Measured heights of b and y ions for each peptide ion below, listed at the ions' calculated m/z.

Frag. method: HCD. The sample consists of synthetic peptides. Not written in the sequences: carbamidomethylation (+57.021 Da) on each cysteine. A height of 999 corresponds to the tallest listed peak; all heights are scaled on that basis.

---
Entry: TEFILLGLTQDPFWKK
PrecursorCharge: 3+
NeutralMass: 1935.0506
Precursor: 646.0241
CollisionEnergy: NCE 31
mz_array: [147.113, 231.098, 275.208, 353.208, 378.166, 461.287, 491.250, 525.274, 581.816, 604.334, 610.327, 666.869, 705.408, 723.411, 774.440, 779.953, 820.435, 853.487, 948.494, 1049.542, 1162.625, 1219.647, 1332.731, 1445.815]
intensity_array: [85, 999, 123, 80, 350, 72, 101, 90, 37, 57, 303, 459, 552, 624, 30, 324, 133, 562, 120, 291, 57, 360, 141, 68]
assignment: ["y1", "b2", "y2", "y5²⁺", "b3", "y3", "b4", "y8²⁺", "y9²⁺", "b5", "y10²⁺", "y11²⁺", "y5", "y12²⁺", "b7", "y13²⁺", "y6", "y14²⁺", "y7", "y8", "y9", "y10", "y11", "y12"]

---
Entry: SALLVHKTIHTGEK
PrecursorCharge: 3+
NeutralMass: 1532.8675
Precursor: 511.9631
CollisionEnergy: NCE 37
mz_array: [147.113, 159.076, 272.160, 276.155, 286.145, 333.177, 385.245, 434.225, 457.259, 525.788, 571.283, 575.322, 631.864, 684.367, 688.406, 723.925, 785.415, 913.510, 1050.569, 1149.637, 1387.769]
intensity_array: [192, 585, 397, 40, 38, 236, 39, 355, 111, 999, 410, 241, 288, 133, 213, 111, 689, 679, 263, 36, 28]
assignment: ["y1", "b2", "b3", "y2", "y5²⁺", "y3", "b4", "y4", "y8²⁺", "y9²⁺", "y5", "y10²⁺", "y11²⁺", "y6", "y12²⁺", "y13²⁺", "y7", "y8", "y9", "y10", "b13"]

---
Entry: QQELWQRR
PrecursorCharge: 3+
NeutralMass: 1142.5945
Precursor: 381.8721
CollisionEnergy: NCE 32
mz_array: [166.114, 175.119, 230.143, 257.124, 323.183, 331.220, 379.725, 444.246, 459.279, 485.249, 508.275, 645.358, 758.442]
intensity_array: [26, 630, 218, 18, 999, 39, 897, 883, 85, 139, 207, 37, 7]
assignment: ["y2²⁺", "y1", "y3²⁺", "b2", "y4²⁺", "y2", "y5²⁺", "y6²⁺", "y3", "b7²⁺", "y7²⁺", "y4", "y5"]

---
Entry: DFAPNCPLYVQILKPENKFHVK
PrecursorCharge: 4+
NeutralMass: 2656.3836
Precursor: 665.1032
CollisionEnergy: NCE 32
mz_array: [147.113, 246.181, 263.103, 334.140, 383.240, 386.727, 431.193, 494.293, 499.775, 527.315, 530.309, 545.235, 563.822, 620.364, 651.716, 658.404, 676.906, 705.059, 705.266, 740.935, 772.446, 775.424, 790.470, 799.103, 802.319, 872.001, 901.489, 915.403, 928.543, 977.070, 998.542, 1057.085, 1114.106, 1126.637, 1239.721, 1352.805, 1480.863, 1579.932]
intensity_array: [60, 71, 999, 193, 75, 21, 8, 8, 126, 22, 51, 6, 99, 100, 82, 15, 173, 46, 47, 239, 25, 250, 161, 35, 11, 161, 14, 37, 48, 316, 403, 93, 69, 86, 68, 27, 14, 8]
assignment: ["y1", "y2", "b2", "b3", "y3", "y6²⁺", "b4", "y12³⁺", "y8²⁺", "y13³⁺", "y4", "b5", "y9²⁺", "y10²⁺", "y16³⁺", "y5", "y11²⁺", "y17³⁺", "b6", "y12²⁺", "y6", "y19³⁺", "y13²⁺", "y20³⁺", "b7", "y14²⁺", "y7", "b8", "y15²⁺", "y16²⁺", "y8", "y17²⁺", "y18²⁺", "y9", "y10", "y11", "y12", "y13"]

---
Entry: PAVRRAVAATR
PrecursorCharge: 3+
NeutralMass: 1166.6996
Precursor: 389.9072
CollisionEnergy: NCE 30
mz_array: [169.097, 175.119, 209.624, 212.637, 276.167, 290.688, 326.206, 347.204, 372.727, 375.740, 411.259, 418.241, 424.267, 446.777, 450.778, 497.301, 500.312, 517.309, 535.831, 588.346]
intensity_array: [331, 999, 30, 21, 94, 552, 162, 363, 240, 90, 207, 911, 92, 502, 27, 481, 146, 396, 343, 492]
assignment: ["b2", "y1", "y4²⁺", "b4²⁺", "y2", "b5²⁺", "b6²⁺", "y3", "y7²⁺", "b7²⁺", "b8²⁺", "y4", "b4", "b9²⁺", "y8²⁺", "b10²⁺", "y9²⁺", "y5", "y10²⁺", "y6"]

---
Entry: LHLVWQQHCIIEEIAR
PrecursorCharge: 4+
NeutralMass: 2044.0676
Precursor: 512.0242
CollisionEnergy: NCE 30
mz_array: [175.119, 180.124, 246.156, 251.150, 325.195, 359.240, 364.234, 463.303, 488.283, 521.783, 601.798, 617.325, 649.382, 658.340, 714.882, 779.403]
intensity_array: [236, 39, 350, 365, 87, 341, 259, 229, 539, 168, 815, 999, 32, 498, 128, 259]
assignment: ["y1", "y3²⁺", "y2", "b2", "b5²⁺", "y3", "b3", "b4", "y4", "b8²⁺", "b9²⁺", "y5", "b5", "b10²⁺", "b11²⁺", "b12²⁺"]

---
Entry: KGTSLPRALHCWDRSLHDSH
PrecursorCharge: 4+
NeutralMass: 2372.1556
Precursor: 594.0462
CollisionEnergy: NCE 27
mz_array: [156.077, 243.109, 358.136, 426.210, 495.195, 531.314, 560.291, 589.302, 626.997, 629.632, 656.778, 672.683, 696.338, 711.025, 730.020, 740.036, 749.028, 761.883, 939.991]
intensity_array: [410, 395, 43, 57, 16, 23, 34, 47, 25, 31, 17, 55, 65, 540, 173, 296, 999, 34, 20]
assignment: ["y1", "y2", "y3", "y7²⁺", "y4", "b10²⁺", "b14³⁺", "b15³⁺", "b16³⁺", "y15³⁺", "y10²⁺", "b17³⁺", "y17³⁺", "b18³⁺", "y18³⁺", "b19³⁺", "y19³⁺", "b13²⁺", "b16²⁺"]

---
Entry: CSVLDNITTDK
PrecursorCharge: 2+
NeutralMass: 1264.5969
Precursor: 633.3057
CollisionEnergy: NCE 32
mz_array: [147.113, 248.070, 262.140, 347.138, 363.187, 460.222, 464.235, 509.774, 575.249, 577.319, 689.292, 691.362, 802.376, 806.389, 903.424, 919.473, 1018.542, 1105.573]
intensity_array: [156, 643, 150, 548, 272, 43, 500, 9, 21, 106, 30, 297, 15, 746, 8, 999, 504, 172]
assignment: ["y1", "b2", "y2", "b3", "y3", "b4", "y4", "y9²⁺", "b5", "y5", "b6", "y6", "b7", "y7", "b8", "y8", "y9", "y10"]

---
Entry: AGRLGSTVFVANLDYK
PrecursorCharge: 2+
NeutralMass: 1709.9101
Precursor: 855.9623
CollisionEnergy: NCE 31
mz_array: [147.113, 285.167, 310.176, 425.203, 445.248, 494.782, 530.301, 538.287, 587.322, 643.864, 652.330, 701.378, 723.367, 742.421, 782.910, 822.436, 889.489, 969.504, 988.557, 1059.595, 1173.637, 1286.722, 1313.674, 1401.749, 1426.758, 1564.812, 1582.859]
intensity_array: [332, 81, 999, 241, 95, 140, 81, 132, 74, 111, 155, 103, 248, 284, 25, 80, 319, 106, 401, 262, 217, 144, 34, 918, 29, 131, 27]
assignment: ["y1", "b3", "y2", "y3", "b9²⁺", "b10²⁺", "b11²⁺", "y4", "b12²⁺", "b13²⁺", "y5", "b14²⁺", "y6", "b8", "b15²⁺", "y7", "b9", "y8", "b10", "b11", "b12", "b13", "y12", "b14", "y13", "b15", "y14"]

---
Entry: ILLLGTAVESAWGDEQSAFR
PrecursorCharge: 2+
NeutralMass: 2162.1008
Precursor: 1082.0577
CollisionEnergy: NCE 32
mz_array: [175.119, 227.175, 322.187, 340.259, 480.257, 608.315, 682.450, 737.358, 781.518, 852.385, 909.406, 1095.485, 1166.522, 1253.555, 1382.597, 1481.666, 1552.703, 1653.750, 1710.772, 1823.856]
intensity_array: [94, 999, 83, 553, 91, 150, 53, 365, 58, 76, 421, 704, 380, 775, 684, 446, 247, 135, 516, 86]
assignment: ["y1", "b2", "y2", "b3", "y4", "y5", "b7", "y6", "b8", "y7", "y8", "y9", "y10", "y11", "y12", "y13", "y14", "y15", "y16", "y17"]

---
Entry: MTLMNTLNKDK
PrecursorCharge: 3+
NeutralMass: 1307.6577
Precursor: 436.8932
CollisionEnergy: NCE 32
mz_array: [147.113, 233.095, 262.140, 390.235, 416.730, 482.250, 538.792, 589.316, 617.362, 718.409, 832.452, 963.493]
intensity_array: [999, 68, 62, 233, 65, 241, 122, 170, 60, 168, 344, 346]
assignment: ["y1", "b2", "y2", "y3", "y7²⁺", "y8²⁺", "y9²⁺", "y10²⁺", "y5", "y6", "y7", "y8"]

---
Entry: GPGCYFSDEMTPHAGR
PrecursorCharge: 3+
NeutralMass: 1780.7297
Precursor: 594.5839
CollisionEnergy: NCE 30
mz_array: [155.081, 175.119, 212.103, 220.622, 232.140, 269.148, 303.178, 319.672, 372.134, 385.192, 440.236, 449.714, 535.197, 537.289, 550.743, 624.277, 638.337, 682.265, 705.809, 769.377, 785.824, 814.335, 884.324, 898.420, 1013.367, 1100.479, 1144.407, 1247.547]
intensity_array: [160, 58, 114, 102, 82, 302, 124, 64, 125, 25, 106, 52, 56, 999, 188, 224, 269, 21, 133, 186, 23, 73, 46, 60, 103, 207, 39, 61]
assignment: ["b2", "y1", "b3", "y4²⁺", "y2", "y5²⁺", "y3", "y6²⁺", "b4", "y7²⁺", "y4", "y8²⁺", "b5", "y5", "y10²⁺", "y11²⁺", "y6", "b6", "y12²⁺", "y7", "y13²⁺", "y14²⁺", "b8", "y8", "b9", "y10", "b10", "y11"]

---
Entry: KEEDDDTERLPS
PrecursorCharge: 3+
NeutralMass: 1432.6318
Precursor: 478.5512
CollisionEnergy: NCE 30
mz_array: [106.050, 203.103, 258.145, 351.693, 387.187, 472.288, 502.214, 559.733, 601.330, 616.276, 617.241, 702.378, 732.268]
intensity_array: [502, 858, 66, 112, 111, 306, 172, 747, 694, 999, 330, 275, 440]
assignment: ["y1", "y2", "b2", "y6²⁺", "b3", "y4", "b4", "b9²⁺", "y5", "b10²⁺", "b5", "y6", "b6"]

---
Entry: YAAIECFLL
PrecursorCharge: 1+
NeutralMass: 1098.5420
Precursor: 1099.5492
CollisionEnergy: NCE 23
mz_array: [306.145, 419.229, 548.271, 552.285, 681.328, 708.302, 794.412, 855.371, 865.449, 968.455]
intensity_array: [50, 50, 128, 177, 176, 176, 86, 881, 99, 999]
assignment: ["b3", "b4", "b5", "y4", "y5", "b6", "y6", "b7", "y7", "b8"]